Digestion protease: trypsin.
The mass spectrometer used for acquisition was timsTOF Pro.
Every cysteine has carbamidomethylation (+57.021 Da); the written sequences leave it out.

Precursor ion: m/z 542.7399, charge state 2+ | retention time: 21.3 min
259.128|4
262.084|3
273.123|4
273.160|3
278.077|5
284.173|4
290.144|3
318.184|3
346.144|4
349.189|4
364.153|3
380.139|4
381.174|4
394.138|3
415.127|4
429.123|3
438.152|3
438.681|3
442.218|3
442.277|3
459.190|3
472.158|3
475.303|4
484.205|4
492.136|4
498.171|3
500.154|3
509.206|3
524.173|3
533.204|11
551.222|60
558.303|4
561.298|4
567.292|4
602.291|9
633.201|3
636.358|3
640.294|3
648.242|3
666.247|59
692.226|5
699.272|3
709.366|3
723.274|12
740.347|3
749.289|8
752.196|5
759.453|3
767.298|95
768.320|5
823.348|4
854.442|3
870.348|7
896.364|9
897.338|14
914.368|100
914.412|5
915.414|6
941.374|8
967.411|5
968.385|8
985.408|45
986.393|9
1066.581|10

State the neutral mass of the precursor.
Using (m/z − 1.00728) × 2, the mass is 1083.465 Da.

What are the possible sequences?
{"VAFTDCTDR": "secure"}

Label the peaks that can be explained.
262.084 (int(CT)), 273.123 (y2-NH3), 290.144 (y2), 318.184 (b3), 484.205 (y8-H2O++), 492.136 (int(DCTD)), 533.204 (y4-H2O), 551.222 (y4), 648.242 (y5-H2O), 666.247 (y5), 749.289 (y6-H2O), 767.298 (y6), 896.364 (y7-H2O), 897.338 (y7-NH3), 914.368 (y7), 967.411 (y8-H2O), 968.385 (y8-NH3), 985.408 (y8)